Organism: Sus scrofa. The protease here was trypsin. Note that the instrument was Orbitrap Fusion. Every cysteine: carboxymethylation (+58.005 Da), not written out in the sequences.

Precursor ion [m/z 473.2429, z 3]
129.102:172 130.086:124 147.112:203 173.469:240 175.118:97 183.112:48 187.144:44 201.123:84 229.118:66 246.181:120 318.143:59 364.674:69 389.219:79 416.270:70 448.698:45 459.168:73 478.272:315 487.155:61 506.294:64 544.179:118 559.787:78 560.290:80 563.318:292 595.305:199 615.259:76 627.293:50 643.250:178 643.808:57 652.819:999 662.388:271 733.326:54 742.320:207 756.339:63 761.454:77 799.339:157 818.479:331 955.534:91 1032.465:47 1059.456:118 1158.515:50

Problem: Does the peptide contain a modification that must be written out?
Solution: Yes. Modification(s): dioxidation on M4.

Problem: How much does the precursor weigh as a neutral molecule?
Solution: 1416.707 Da [(m/z − 1.00728) × 3].

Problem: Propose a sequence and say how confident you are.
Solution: IDAM[Dioxidation]HGVVGPYVK - 0.90

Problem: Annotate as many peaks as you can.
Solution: y1 (147.112) | y2 (246.181) | y4 (506.294) | y5 (563.318) | y6 (662.388) | y7 (761.454) | y8 (818.479) | y9 (955.534) | y9²⁺ (478.272) | y10²⁺ (559.787) | y11²⁺ (595.305) | y12²⁺ (652.819) | b2 (229.118) | b7 (756.339) | y1-H2O (129.102) | y1-NH3 (130.086) | y12-H2O²⁺ (643.808) | a2 (201.123) | internal GPY (318.143) | y10²⁺+i (560.290)

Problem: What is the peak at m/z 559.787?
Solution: At m/z 559.787: y10²⁺, corresponding to the last 10 residues (MHGVVGPYVK), charge 2+.